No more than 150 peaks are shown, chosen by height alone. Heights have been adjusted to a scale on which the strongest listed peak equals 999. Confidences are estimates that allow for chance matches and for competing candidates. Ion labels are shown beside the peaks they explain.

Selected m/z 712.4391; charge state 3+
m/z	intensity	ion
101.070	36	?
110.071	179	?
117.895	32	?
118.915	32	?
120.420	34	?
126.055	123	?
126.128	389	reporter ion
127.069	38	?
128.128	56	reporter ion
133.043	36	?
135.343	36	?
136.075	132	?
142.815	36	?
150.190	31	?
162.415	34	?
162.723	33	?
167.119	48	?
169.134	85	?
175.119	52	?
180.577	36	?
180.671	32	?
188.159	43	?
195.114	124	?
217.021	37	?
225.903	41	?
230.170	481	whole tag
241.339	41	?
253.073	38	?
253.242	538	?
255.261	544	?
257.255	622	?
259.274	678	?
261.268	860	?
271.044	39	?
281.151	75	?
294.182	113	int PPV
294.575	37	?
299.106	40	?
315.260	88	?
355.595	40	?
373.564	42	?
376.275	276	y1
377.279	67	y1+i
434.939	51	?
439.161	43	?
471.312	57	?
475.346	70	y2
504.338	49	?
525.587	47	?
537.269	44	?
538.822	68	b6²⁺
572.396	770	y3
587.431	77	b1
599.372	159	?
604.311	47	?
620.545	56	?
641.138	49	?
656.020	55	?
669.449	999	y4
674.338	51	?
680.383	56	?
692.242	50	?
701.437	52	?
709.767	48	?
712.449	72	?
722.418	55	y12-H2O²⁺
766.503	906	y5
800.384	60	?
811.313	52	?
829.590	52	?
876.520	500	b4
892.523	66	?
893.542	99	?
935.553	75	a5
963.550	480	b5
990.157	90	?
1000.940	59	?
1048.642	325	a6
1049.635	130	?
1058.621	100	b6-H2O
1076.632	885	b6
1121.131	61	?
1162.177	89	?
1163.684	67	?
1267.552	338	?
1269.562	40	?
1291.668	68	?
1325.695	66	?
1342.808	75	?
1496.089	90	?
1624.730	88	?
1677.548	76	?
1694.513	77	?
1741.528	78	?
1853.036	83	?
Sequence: [+229.1629]-K[+229.1629]SSDSLPPVPPPVK[+229.1629]
P(correct): 0.99
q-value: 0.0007

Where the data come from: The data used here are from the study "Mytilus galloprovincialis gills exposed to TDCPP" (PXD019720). The sample was prepared from Mytilus galloprovincialis. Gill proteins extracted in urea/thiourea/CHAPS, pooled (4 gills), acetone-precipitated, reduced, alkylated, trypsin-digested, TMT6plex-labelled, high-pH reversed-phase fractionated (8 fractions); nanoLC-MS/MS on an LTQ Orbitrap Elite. The sample: run type: fraction series; material: gills; mixed conditions: control, solvent control (acetone) and TDCPP 10 µg/L at 7 and 28 days; extract: high pH reversed-phase peptide fraction; fraction: fraction 7. Cleavage enzyme: trypsin. The mass spectrometer used for acquisition was LTQ Orbitrap Elite.